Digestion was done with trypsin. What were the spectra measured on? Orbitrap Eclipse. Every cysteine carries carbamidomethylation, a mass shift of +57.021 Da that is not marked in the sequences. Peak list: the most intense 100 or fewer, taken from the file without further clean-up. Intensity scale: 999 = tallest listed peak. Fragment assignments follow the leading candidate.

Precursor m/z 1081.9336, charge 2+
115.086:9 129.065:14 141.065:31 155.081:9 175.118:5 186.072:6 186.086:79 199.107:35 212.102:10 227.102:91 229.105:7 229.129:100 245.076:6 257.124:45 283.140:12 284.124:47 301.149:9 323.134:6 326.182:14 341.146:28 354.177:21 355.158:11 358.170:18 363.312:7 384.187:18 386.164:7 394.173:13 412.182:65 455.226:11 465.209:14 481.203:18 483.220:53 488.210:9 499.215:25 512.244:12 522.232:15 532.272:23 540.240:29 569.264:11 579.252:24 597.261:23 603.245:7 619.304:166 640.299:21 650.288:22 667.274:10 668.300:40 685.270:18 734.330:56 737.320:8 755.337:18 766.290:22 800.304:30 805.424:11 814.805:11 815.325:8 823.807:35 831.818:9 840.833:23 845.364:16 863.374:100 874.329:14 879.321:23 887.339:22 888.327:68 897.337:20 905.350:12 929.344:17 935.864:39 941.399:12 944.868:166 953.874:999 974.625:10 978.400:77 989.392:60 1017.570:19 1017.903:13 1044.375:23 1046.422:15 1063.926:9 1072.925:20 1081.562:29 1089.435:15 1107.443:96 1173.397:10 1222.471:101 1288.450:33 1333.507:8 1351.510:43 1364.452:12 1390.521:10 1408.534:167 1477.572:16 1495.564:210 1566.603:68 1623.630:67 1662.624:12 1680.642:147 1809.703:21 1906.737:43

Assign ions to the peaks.
532.272 = y_4, 619.304 = y_5, 734.330 = y_6, 863.374 = y_7, 978.400 = y_8, 1107.443 = y_9, 1222.471 = y_10, 1351.510 = y_11, 1408.534 = y_12, 1495.564 = y_13, 1566.603 = y_14, 1623.630 = y_15, 1680.642 = y_16, 840.833 = y_16(2+), 1809.703 = y_17, 905.350 = y_17(2+), 1906.737 = y_18, 953.874 = y_18(2+), 989.392 = y_19(2+), 1017.903 = y_20(2+), 1046.422 = y_21(2+), 129.065 = b_2, 186.086 = b_3, 257.124 = b_4, 354.177 = b_5, 483.220 = b_6, 540.240 = b_7, 597.261 = b_8, 668.300 = b_9, 755.337 = b_10, 941.399 = b_12, 845.364 = y_7-H2O, 1089.435 = y_9-H2O, 1333.507 = y_11-H2O, 1390.521 = y_12-H2O, 1662.624 = y_16-H2O, 831.818 = y_16-H2O(2+), 944.868 = y_18-H2O(2+), 465.209 = b_6-H2O, 522.232 = b_7-H2O, 579.252 = b_8-H2O, 650.288 = b_9-H2O, 737.320 = b_10-H2O, 229.129 = a_4, 326.182 = a_5, 455.226 = a_6, 512.244 = a_7, 569.264 = a_8, 1072.925 = p-H2O(2+), 199.107 = int PE-CO, 227.102 = int PE, 245.076 = int ED, 283.140 = int GGAP, 284.124 = int PEG, 341.146 = int PEGG, 412.182 = int PEGGA, 488.210 = int EDSR, 499.215 = int PEGGAS

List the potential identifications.
AGGAPEGGASGEDEDEDSRDEL, 99%

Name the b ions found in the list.
b2, b3, b4, b5, b6, b7, b8, b9, b10 and b12.

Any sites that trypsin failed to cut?
The chain stayed uncut after R19, which makes 1.